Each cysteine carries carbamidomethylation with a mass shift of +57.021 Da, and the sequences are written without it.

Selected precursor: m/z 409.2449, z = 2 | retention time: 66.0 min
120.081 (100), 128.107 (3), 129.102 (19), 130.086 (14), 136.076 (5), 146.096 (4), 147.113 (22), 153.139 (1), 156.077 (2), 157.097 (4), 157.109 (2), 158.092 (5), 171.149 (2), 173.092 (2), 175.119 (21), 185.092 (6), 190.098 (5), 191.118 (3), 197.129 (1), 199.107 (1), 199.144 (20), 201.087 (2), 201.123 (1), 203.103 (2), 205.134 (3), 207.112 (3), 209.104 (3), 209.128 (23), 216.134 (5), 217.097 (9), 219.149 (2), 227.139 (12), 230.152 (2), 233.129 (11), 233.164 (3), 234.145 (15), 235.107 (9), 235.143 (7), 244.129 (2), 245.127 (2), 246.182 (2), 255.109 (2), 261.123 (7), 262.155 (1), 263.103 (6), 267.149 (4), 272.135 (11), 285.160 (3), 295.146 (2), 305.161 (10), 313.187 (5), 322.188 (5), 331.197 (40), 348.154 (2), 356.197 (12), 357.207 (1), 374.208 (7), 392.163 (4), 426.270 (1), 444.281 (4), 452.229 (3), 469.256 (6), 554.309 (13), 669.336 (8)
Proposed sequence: [Delta:H(2)C(2)]-ISFIPSK
Reliability: strong
Not ruled out: n/a
Mods: an acetaldehyde adduct on the N-terminus; Intensity explained: 64%; Bonds covered: 5 of 6; Source protein: SPFH domain-containing protein (TDE_2485, Q73JS5)
Peak labels:
120.081 100 immonium F
128.107 3 n/a
129.102 19 y_1-H2O
130.086 14 y_1-NH3
136.076 5 n/a
146.096 4 n/a
147.113 22 y_1
153.139 1 n/a
156.077 2 n/a
157.097 4 int. PS-CO
157.109 2 n/a
158.092 5 n/a
171.149 2 n/a
173.092 2 n/a
175.119 21 n/a
185.092 6 int. PS
190.098 5 n/a
191.118 3 n/a
197.129 1 n/a
199.107 1 n/a
199.144 20 a_2
201.087 2 n/a
201.123 1 n/a
203.103 2 n/a
205.134 3 n/a
207.112 3 int. SF-CO
209.104 3 n/a
209.128 23 b_2-H2O
216.134 5 y_2-H2O
217.097 9 int. SF-H2O
219.149 2 n/a
227.139 12 b_2
230.152 2 n/a
233.129 11 n/a
233.164 3 n/a
234.145 15 y_2
235.107 9 int. SF
235.143 7 n/a
244.129 2 n/a
245.127 2 n/a
246.182 2 n/a
255.109 2 n/a
261.123 7 n/a
262.155 1 n/a
263.103 6 n/a
267.149 4 n/a
272.135 11 n/a
285.160 3 n/a
295.146 2 n/a
305.161 10 n/a
313.187 5 y_3-H2O
322.188 5 n/a
331.197 40 y_3
348.154 2 n/a
356.197 12 b_3-H2O
357.207 1 n/a
374.208 7 b_3
392.163 4 n/a
426.270 1 y_4-H2O
444.281 4 y_4
452.229 3 n/a
469.256 6 n/a
554.309 13 n/a
669.336 8 n/a

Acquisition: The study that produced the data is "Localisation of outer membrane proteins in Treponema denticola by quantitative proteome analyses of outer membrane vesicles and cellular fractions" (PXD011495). This one is from Treponema denticola ATCC 35405. Sample conditions: strain: ATCC 35405. Cleaved with trypsin. Spectra from Q Exactive.